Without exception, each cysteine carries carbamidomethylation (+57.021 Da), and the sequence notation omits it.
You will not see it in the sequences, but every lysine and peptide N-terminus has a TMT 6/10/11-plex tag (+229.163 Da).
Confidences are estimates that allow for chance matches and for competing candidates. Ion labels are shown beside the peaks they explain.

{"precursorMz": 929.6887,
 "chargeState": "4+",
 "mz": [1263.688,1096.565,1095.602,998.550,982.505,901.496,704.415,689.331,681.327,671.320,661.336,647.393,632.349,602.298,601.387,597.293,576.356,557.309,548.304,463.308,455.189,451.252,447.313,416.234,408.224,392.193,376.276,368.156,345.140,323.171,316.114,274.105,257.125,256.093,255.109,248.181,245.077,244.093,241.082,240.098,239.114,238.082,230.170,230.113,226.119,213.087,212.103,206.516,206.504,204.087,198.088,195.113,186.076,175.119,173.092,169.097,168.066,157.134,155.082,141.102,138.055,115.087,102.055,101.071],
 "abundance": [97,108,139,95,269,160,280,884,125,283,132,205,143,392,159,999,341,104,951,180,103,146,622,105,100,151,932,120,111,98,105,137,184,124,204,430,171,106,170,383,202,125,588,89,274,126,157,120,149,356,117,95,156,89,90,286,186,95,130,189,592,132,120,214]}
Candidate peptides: no confident match
Observed mass: 3714.726 Da

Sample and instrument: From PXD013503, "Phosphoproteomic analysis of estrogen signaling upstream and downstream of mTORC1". The sample was obtained from Homo sapiens. Recorded for this sample: strain: MCF-7; material: cells; mixed conditions: estrogen; estrogen plus rapamycin. For these measurements the instrument was Q Exactive.